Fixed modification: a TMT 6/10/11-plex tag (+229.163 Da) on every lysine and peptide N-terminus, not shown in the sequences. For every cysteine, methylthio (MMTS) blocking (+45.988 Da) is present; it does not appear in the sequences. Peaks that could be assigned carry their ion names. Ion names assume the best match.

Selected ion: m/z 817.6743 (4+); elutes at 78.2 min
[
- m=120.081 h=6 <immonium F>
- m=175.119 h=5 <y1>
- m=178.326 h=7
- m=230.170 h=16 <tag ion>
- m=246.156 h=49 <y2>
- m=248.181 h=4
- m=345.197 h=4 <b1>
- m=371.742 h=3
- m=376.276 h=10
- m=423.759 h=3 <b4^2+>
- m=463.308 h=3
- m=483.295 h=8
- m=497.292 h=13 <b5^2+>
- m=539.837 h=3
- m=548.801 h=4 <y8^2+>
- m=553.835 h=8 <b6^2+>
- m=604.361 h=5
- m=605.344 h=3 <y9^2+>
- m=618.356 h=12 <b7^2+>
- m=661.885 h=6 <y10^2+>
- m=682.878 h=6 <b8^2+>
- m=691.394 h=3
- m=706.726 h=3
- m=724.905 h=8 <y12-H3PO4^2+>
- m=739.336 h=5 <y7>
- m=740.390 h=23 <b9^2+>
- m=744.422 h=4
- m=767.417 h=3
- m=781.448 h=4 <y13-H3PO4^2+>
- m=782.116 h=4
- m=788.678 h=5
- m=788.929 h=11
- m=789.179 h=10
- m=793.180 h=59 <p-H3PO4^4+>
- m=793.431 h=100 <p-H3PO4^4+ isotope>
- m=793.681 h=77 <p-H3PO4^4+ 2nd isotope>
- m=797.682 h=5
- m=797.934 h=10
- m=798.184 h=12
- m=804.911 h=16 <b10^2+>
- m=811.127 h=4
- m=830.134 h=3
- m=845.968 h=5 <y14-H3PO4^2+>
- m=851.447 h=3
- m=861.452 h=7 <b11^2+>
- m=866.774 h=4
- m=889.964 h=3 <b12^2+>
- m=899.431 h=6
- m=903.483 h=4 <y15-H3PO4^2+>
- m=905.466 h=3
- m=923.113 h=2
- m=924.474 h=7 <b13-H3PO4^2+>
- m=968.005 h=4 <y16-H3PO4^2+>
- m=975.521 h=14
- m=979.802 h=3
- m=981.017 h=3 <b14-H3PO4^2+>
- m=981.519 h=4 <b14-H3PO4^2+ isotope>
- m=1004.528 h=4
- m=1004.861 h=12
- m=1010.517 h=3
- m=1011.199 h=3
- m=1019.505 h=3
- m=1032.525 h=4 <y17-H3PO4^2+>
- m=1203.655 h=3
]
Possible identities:
  DKSGFIEEDELGS[Phospho]ILKGFSSDAR: 0.99
Mods: phosphorylation on S13
Formula: C132[13C]12H231N31[15N]3O49P
Error: +0.0 ppm
Backbone bonds with an ion: 16 of 22
Protein: Parvalbumin alpha (Pvalb, P32848)
Measured neutral mass: 3266.668 Da
Order not shown by the fragments: K2-G4, G17-D21

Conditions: Organism of origin: Mus musculus. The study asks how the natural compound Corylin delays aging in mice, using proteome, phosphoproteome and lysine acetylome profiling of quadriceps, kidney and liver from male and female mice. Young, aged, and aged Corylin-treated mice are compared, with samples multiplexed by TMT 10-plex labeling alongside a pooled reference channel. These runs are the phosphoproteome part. Experimental condition: strain: C57BL/6J; material: quadriceps muscle; extract: TiO2 phosphopeptide enrichment (acetyl-lysine flow-through); sex: male; mixed groups: young, aged, aged + Corylin, pooled reference. Protein cleavage by trypsin. Note that the instrument was Orbitrap Fusion Lumos.